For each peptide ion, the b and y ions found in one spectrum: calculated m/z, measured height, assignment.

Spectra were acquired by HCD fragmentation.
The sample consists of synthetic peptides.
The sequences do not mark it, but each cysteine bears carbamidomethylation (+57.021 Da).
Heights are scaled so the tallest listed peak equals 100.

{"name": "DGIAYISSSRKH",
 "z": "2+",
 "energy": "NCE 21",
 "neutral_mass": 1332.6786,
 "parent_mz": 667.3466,
 "peaks": [[156.0768, 100, "y1"], [284.1717, 5, "y2"], [286.1397, 23, "b3"], [357.1768, 23, "b4"], [407.7301, 2, "y7(2+)"], [440.2728, 4, "y3"], [489.2618, 24, "y8(2+)"], [520.2402, 27, "b5"], [524.7803, 42, "y9(2+)"], [527.3049, 7, "y4"], [589.8118, 5, "b11(2+)"], [609.8331, 68, "y11(2+)"], [614.3369, 17, "y5"], [633.3243, 19, "b6"], [701.3689, 62, "y6"], [720.3563, 5, "b7"], [814.4530, 38, "y7"], [977.5163, 23, "y8"], [1048.5535, 13, "y9"], [1050.5215, 5, "b10"], [1178.6165, 63, "b11"]]}

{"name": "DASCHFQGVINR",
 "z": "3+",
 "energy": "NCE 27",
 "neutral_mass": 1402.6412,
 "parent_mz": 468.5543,
 "peaks": [[175.1190, 9, "y1"], [187.0713, 28, "b2"], [201.6266, 2, "y3(2+)"], [251.1608, 1, "y4(2+)"], [274.1034, 2, "b3"], [289.1619, 11, "y2"], [402.2459, 44, "y3"], [485.7645, 39, "y8(2+)"], [501.3144, 6, "y4"], [558.3358, 48, "y5"], [565.7798, 20, "y9(2+)"], [609.2958, 100, "y10(2+)"], [644.8144, 6, "y11(2+)"], [686.3944, 21, "y6"], [718.2614, 2, "b6"], [833.4628, 25, "y7"], [903.3414, 5, "b8"], [970.5217, 7, "y8"]]}

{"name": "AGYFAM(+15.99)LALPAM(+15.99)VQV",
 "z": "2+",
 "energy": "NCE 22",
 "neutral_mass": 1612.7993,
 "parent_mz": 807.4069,
 "peaks": [[246.1448, 23, "y2"], [292.1292, 4, "b3"], [345.2133, 10, "y3"], [439.1976, 2, "b4"], [492.2487, 3, "y4"], [510.2347, 3, "b5"], [563.2858, 3, "y5"], [657.2701, 8, "b6"], [660.3385, 100, "y6"], [770.3542, 15, "b7"], [773.4226, 26, "y7"], [841.3913, 38, "b8"], [844.4597, 6, "y8"], [954.4753, 83, "b9"], [957.5438, 5, "y9"], [1051.5281, 2, "b10"], [1104.5792, 2, "y10"], [1122.5652, 5, "b11"], [1269.6006, 13, "b12"], [1368.6691, 13, "b13"]]}

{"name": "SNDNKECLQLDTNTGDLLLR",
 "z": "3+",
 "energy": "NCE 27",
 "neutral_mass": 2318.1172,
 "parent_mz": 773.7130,
 "peaks": [[175.1190, 38, "y1"], [202.0822, 31, "b2"], [288.2030, 17, "y2"], [317.1092, 11, "b3"], [401.2871, 27, "y3"], [424.6638, 16, "b7(2+)"], [481.2058, 14, "b8(2+)"], [514.3712, 30, "y4"], [545.2351, 62, "b9(2+)"], [559.2471, 14, "b5"], [629.3981, 12, "y5"], [686.4196, 100, "y6"], [688.2897, 14, "b6"], [787.4672, 76, "y7"], [848.3203, 35, "b7"], [901.5101, 68, "y8"], [961.4044, 63, "b8"], [1002.5579, 78, "y9"], [1059.5284, 22, "y18(2+)"], [1089.4629, 32, "b9"], [1117.5848, 100, "y10"], [1202.5470, 14, "b10"], [1230.6688, 54, "y11"]]}

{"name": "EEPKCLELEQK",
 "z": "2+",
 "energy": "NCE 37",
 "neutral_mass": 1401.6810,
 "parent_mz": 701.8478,
 "peaks": [[147.1128, 50, "y1"], [259.0925, 27, "b2"], [275.1714, 48, "y2"], [404.2140, 20, "y3"], [517.2980, 38, "y4"], [524.2788, 28, "y8(2+)"], [572.8052, 55, "y9(2+)"], [646.3406, 30, "y5"], [757.3549, 11, "b6"], [759.4247, 39, "y6"], [886.3975, 6, "b7"], [919.4553, 100, "y7"], [999.4816, 12, "b8"], [1047.5503, 29, "y8"], [1128.5242, 2, "b9"], [1144.6030, 29, "y9"]]}

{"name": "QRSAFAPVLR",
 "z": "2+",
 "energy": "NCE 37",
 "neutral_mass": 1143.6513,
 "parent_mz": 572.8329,
 "peaks": [[175.1190, 100, "y1"], [285.1670, 18, "b2"], [288.2030, 9, "y2"], [295.6559, 2, "b5(2+)"], [331.1745, 9, "b6(2+)"], [372.1990, 5, "b3"], [379.7008, 17, "b7(2+)"], [387.2714, 2, "y3"], [429.2350, 1, "b8(2+)"], [443.2361, 4, "b4"], [484.3242, 43, "y4"], [508.8036, 9, "y9(2+)"], [555.3613, 20, "y5"], [590.3045, 12, "b5"], [661.3416, 64, "b6"], [702.4297, 29, "y6"], [758.3944, 2, "b7"], [773.4669, 23, "y7"], [857.4628, 38, "b8"], [860.4988, 71, "y8"], [970.5469, 16, "b9"]]}

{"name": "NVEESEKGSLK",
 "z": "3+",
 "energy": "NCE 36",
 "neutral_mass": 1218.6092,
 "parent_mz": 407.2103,
 "peaks": [[147.1128, 100, "y1"], [260.1969, 15, "y2"], [347.2289, 8, "y3"], [374.7136, 22, "y7(2+)"], [404.2504, 82, "y4"], [503.7562, 7, "y9(2+)"], [532.3453, 35, "y5"], [661.3879, 13, "y6"], [748.4199, 29, "y7"], [877.4625, 6, "y8"]]}

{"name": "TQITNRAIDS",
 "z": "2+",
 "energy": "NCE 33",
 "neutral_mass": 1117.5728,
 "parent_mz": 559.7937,
 "peaks": [[106.0499, 5, "y1"], [221.0768, 15, "y2"], [230.1135, 100, "b2"], [334.1609, 1, "y3"], [343.1976, 7, "b3"], [357.6983, 3, "b6(2+)"], [393.2169, 5, "b7(2+)"], [444.2453, 1, "b4"], [445.2405, 1, "y8(2+)"], [449.7589, 1, "b8(2+)"], [507.2724, 1, "b9(2+)"], [509.2698, 1, "y9(2+)"], [561.2991, 2, "y5"], [675.3420, 10, "y6"], [714.3893, 3, "b6"], [776.3897, 52, "y7"], [785.4265, 15, "b7"], [889.4738, 73, "y8"], [898.5105, 6, "b8"], [1013.5374, 1, "b9"], [1017.5323, 1, "y9"]]}

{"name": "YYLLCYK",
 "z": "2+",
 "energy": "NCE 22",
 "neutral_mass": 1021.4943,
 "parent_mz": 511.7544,
 "peaks": [[147.1128, 1, "y1"], [310.1761, 2, "y2"], [327.1339, 38, "b2"], [348.6911, 1, "y5(2+)"], [430.2227, 1, "y6(2+)"], [440.2180, 7, "b3"], [470.2068, 9, "y3"], [553.3021, 1, "b4"], [583.2908, 27, "y4"], [696.3749, 100, "y5"], [713.3327, 1, "b5"], [859.4382, 20, "y6"], [876.3961, 1, "b6"]]}

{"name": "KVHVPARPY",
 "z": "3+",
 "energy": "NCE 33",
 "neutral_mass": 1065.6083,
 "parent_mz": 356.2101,
 "peaks": [[182.0812, 2, "y1"], [183.1184, 4, "b3(2+)"], [228.1707, 3, "b2"], [279.1339, 11, "y2"], [281.1790, 1, "b5(2+)"], [302.1661, 28, "y5(2+)"], [365.2296, 38, "b3"], [435.2350, 6, "y3"], [464.2980, 2, "b4"], [469.7640, 1, "y8(2+)"], [506.2722, 39, "y4"], [603.3250, 100, "y5"], [702.3933, 4, "y6"]]}

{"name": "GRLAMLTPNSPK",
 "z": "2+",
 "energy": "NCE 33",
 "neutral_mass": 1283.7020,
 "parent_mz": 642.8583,
 "peaks": [[147.1128, 15, "y1"], [214.1299, 4, "b2"], [244.1656, 55, "y2"], [331.1976, 16, "y3"], [398.2510, 2, "b4"], [420.7416, 1, "b8(2+)"], [445.2405, 2, "y4"], [521.2791, 2, "b10(2+)"], [529.2915, 12, "b5"], [542.2933, 18, "y5"], [642.3755, 100, "b6"], [743.4233, 37, "b7"], [756.4250, 3, "y7"], [887.4655, 3, "y8"], [954.5189, 16, "b9"], [958.5026, 4, "y9"], [1041.5510, 31, "b10"], [1071.5867, 3, "y10"]]}